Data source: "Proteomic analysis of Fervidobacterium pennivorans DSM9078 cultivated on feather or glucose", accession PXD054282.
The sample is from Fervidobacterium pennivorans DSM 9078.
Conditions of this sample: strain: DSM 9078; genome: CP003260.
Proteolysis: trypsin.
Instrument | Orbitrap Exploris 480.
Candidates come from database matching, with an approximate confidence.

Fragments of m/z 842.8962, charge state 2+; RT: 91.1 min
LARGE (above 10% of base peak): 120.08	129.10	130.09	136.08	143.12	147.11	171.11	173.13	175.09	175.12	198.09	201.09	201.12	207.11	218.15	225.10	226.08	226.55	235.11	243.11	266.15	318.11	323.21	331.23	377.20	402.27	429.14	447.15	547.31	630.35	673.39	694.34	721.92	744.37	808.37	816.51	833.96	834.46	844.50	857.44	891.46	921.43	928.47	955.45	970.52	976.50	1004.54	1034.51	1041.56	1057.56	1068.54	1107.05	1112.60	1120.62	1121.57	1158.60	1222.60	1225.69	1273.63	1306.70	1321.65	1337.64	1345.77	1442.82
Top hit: GIEDW[Oxidation]LFNM[Oxidation]GITEK
Chance of being right: 0.35
Close rivals: GIEDW[Oxidation]LFNM[Oxidation]GLTEK (confidence 0.35)
Observed mass: 1683.778 Da
Fragment ions for the leading candidate:
120.08 Imm-F
129.10 y1-H2O
130.09 y1-NH3
143.12 a2
147.11 y1
171.11 b2
377.20 y3
429.14 int(EDW[Oxidation]-H2O)
447.15 int(EDW[Oxidation])
694.34 y6
891.46 y8-CH4SO
955.45 y8
1004.54 y9-CH4SO
1068.54 y9
1321.65 y11-CH4SO